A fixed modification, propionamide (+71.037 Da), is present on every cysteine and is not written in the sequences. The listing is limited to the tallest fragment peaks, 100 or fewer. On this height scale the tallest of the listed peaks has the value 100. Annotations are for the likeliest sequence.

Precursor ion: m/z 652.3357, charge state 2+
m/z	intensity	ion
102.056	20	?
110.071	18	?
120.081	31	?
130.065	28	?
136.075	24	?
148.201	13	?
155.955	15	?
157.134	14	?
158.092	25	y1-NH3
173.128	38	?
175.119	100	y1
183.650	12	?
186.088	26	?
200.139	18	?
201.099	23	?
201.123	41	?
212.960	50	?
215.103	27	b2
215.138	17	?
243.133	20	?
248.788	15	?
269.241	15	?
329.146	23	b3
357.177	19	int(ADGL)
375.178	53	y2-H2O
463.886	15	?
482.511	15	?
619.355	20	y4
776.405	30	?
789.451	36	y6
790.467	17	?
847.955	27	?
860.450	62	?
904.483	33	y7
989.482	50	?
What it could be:
1. VDNADGLLIW(+31.99)R | 85%
Formula: C57H90N16O19
Monoisotopic mass: 1302.6568 Da
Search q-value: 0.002
Protein match: Cubilin (CUBN, F1MKV7)
Protein positions: 2634-2644
Species: Bos taurus
Observed mass: 1302.657 Da

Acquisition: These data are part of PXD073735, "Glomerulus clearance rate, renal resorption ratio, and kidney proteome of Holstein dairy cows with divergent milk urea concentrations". Sample origin: Bos taurus. Conditions of this sample: strain: German Holstein; material: kidney cortex and medulla; medium: total mixed ration, 15% crude protein. Proteins were proteolysed with trypsin. The spectra were recorded on Q Exactive HF.